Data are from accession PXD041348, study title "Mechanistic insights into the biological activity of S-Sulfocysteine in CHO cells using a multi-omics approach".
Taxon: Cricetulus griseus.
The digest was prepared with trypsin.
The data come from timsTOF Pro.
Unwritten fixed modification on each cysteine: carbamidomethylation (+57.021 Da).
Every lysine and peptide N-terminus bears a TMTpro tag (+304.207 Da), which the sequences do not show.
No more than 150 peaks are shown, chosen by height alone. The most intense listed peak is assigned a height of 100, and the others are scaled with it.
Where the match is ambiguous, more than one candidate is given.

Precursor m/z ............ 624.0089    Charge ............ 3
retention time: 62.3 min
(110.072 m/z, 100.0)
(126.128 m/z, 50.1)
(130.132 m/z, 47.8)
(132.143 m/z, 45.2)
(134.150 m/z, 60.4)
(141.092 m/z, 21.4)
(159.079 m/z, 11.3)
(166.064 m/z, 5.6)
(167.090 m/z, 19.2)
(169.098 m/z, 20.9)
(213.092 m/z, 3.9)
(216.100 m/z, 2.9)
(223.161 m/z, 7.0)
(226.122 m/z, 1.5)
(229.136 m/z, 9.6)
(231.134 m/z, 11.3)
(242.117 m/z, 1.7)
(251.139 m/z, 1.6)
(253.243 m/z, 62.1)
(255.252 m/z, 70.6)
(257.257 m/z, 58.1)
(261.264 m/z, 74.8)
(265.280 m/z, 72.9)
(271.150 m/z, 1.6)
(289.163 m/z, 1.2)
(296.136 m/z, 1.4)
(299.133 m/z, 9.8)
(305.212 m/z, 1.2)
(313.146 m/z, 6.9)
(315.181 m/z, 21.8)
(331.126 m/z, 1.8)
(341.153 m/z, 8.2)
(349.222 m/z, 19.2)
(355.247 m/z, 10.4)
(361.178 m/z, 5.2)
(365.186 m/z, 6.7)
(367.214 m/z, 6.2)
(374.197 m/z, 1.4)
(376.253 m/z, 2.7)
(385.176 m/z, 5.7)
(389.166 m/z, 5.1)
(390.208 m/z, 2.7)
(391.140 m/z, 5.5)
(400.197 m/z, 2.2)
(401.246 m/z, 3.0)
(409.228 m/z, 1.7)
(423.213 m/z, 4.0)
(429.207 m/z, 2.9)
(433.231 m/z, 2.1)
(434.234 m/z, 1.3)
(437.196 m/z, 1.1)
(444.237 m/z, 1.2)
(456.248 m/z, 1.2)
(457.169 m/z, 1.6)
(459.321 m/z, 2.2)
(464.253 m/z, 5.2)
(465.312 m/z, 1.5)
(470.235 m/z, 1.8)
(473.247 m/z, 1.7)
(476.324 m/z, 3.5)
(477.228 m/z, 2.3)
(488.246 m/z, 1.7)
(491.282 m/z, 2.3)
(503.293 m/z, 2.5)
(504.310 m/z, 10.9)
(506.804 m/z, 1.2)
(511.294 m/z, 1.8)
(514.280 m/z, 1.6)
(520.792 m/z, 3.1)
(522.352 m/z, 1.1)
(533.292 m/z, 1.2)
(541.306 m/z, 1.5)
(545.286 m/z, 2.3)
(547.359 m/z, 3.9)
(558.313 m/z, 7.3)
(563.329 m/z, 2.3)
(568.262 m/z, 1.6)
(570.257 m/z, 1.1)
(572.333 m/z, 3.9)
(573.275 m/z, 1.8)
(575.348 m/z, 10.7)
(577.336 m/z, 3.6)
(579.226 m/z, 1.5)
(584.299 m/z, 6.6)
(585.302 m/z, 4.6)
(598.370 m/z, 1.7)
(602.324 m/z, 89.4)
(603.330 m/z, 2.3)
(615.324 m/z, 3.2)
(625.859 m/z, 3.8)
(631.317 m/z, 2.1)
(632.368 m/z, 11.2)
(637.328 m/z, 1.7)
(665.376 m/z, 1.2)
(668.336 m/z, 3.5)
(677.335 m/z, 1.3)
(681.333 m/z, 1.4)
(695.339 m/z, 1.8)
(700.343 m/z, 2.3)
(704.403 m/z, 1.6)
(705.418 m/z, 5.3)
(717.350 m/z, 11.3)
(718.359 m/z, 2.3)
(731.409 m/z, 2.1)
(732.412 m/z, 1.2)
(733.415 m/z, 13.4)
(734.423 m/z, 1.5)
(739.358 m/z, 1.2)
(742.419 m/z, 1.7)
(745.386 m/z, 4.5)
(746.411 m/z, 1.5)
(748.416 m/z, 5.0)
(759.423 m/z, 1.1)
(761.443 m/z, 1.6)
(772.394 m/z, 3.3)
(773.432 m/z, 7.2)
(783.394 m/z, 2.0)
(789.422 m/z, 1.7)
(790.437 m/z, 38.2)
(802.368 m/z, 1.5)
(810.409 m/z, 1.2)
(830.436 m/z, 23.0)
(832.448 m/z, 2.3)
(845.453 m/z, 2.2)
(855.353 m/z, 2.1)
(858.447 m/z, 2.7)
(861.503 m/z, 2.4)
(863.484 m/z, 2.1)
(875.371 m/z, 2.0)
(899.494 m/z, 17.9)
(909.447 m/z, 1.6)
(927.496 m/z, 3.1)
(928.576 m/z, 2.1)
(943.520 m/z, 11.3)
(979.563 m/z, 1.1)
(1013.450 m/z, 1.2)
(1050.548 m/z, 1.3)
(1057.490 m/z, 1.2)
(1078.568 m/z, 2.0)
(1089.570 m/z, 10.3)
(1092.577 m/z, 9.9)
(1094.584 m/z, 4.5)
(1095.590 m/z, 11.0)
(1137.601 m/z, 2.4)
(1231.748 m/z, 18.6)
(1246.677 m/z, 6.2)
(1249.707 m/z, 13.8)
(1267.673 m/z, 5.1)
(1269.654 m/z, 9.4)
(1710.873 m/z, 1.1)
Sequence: AQAGTGHIIDPATSAR
Certainty: 0.99
Could also be: none close
Formula: C73[13C]7H133N23[15N]2O26
Calculated mass: 1869.0029 Da
Bond coverage: 10 of 15
Measured neutral mass: 1869.005 Da
Termini: one end was not made by the enzyme
Stretches of unproven order: P11-R16
Annotated peaks:
m/z 110.07: Imm-H
m/z 126.13: tag reporter
m/z 130.13: tag reporter
m/z 132.14: tag reporter
m/z 134.15: tag reporter
m/z 296.14: int(TGH)
m/z 305.21: tag ion
m/z 315.18: y3-H2O
m/z 376.25: b1
m/z 464.25: b7^2
m/z 488.25: y5-NH3
m/z 504.31: b2
m/z 520.79: b8^2
m/z 575.35: b3
m/z 577.34: b9^2
m/z 602.32: y6
m/z 603.33: y6 M+1
m/z 632.37: b4
m/z 705.42: a5
m/z 717.35: y7
m/z 718.36: y7 M+1
m/z 733.42: b5
m/z 734.42: b5 M+1
m/z 790.44: b6
m/z 830.44: y8
m/z 927.50: b7
m/z 943.52: y9
m/z 1137.60: y11